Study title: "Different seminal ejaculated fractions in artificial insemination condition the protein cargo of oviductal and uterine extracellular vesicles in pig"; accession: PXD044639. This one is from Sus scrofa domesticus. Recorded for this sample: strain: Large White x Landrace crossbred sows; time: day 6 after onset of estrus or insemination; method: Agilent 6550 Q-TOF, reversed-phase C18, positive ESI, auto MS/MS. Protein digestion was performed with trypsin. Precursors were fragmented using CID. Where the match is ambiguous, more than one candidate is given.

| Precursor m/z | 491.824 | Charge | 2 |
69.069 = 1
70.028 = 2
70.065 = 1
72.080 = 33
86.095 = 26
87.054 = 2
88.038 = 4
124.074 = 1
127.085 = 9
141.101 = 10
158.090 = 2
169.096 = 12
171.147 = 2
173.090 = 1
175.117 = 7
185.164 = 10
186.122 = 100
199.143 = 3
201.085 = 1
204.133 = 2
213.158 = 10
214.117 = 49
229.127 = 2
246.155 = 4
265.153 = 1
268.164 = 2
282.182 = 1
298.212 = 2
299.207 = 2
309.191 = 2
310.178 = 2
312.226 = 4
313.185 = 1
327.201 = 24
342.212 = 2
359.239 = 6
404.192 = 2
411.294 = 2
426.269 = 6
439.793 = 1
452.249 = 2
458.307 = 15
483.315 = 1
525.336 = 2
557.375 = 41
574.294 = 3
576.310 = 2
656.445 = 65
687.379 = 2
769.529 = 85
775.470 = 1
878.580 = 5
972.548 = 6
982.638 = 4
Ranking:
1) NVIVVVLAR - 75%
2) NVLVVVLAR - 20%
Mass alone cannot separate the I and L versions.
Measured neutral mass: 981.633 Da
Fragment assignments for the first candidate: V immonium at 72.080, L/I immonium at 86.095, a1 at 87.054, y1-NH3 at 158.090, int(VV-CO) at 171.147, y1 at 175.117, int(VI-CO) at 185.164, a2 at 186.122, int(VV) at 199.143, int(VI) at 213.158, b2 at 214.117, y2-NH3 at 229.127, y2 at 246.155, int(VVV) at 298.212, a3 at 299.207, b3-H2O at 309.191, b3-NH3 at 310.178, int(VIV) at 312.226, b3 at 327.201, y3-NH3 at 342.212, y3 at 359.239, int(VIVV) at 411.294, b4 at 426.269, y4 at 458.307, precursor-NH3 2+ at 483.315, b5 at 525.336, y5 at 557.375, y6 at 656.445, y7 at 769.529, precursor at 982.638